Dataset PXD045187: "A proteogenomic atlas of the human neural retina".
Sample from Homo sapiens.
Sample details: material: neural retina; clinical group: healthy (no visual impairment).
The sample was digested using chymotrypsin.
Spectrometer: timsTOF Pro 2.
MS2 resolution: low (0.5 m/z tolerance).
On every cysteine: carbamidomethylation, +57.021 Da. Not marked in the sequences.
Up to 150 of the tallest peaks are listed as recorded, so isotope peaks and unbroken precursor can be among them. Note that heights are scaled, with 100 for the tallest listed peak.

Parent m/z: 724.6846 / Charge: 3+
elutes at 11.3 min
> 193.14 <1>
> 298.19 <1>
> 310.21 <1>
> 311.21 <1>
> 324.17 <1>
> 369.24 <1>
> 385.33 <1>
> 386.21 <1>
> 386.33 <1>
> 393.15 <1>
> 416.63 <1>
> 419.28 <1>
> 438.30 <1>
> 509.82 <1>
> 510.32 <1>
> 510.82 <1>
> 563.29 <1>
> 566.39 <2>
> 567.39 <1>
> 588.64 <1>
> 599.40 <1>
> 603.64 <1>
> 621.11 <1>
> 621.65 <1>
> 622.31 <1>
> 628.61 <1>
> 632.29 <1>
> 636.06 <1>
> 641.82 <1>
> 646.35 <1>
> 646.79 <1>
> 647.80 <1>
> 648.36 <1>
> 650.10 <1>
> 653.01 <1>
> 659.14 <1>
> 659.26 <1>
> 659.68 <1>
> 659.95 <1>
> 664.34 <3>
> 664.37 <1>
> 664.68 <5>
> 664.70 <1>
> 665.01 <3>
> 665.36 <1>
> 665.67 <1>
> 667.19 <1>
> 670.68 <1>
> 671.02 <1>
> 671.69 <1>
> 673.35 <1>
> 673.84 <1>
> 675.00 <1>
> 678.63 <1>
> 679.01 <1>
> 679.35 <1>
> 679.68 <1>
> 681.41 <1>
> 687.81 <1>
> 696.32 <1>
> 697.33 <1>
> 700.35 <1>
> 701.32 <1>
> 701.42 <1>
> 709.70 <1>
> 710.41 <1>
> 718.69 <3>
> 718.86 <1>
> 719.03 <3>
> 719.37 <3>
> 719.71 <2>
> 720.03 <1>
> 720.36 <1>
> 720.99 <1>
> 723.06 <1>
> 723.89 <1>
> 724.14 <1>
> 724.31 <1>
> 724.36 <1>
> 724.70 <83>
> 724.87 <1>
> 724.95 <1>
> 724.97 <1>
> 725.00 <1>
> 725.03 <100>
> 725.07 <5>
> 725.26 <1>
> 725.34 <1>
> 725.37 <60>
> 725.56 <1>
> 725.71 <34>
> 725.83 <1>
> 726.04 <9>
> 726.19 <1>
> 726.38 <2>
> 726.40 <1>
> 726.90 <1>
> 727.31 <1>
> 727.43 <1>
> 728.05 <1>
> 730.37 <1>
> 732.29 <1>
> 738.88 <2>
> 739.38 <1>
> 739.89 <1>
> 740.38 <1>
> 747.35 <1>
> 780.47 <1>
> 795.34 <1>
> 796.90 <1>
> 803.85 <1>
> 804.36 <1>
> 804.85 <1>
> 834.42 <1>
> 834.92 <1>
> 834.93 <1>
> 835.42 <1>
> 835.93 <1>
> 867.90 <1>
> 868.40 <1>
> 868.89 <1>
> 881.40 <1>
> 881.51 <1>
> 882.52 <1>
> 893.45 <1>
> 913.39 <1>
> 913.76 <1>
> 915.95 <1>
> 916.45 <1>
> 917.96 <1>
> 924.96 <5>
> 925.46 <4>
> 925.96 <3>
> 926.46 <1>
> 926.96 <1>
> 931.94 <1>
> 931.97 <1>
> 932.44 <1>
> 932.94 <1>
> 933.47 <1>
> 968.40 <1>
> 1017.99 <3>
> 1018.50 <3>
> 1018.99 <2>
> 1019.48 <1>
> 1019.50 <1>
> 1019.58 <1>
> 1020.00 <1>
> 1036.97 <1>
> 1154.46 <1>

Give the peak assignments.
| m/z | ion |
|---|---|
| 310.21 | y(2) |
| 438.30 | y(3) |
| 566.39 | y(4) |
| 681.41 | y(5) |
| 780.47 | y(6) |
| 1018.50 | y(8) |
| 509.82 | y(8)(2+) |
| 738.88 | y(13)(2+) |
| 924.96 | y(17)(2+) |
| 1017.99 | y(18)(2+) |
| 324.17 | b(2) |
| 696.32 | b(6) |
| 1154.46 | b(11) |
| 803.85 | b(15)(2+) |
| 931.94 | b(17)(2+) |
| 664.68 | b(18)(3+) |
| 718.69 | p-H2O(3+) |
| 567.39 | y(4) M+1 |

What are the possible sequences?
HWGSLDGQGSEHTVDKKKY (very strong)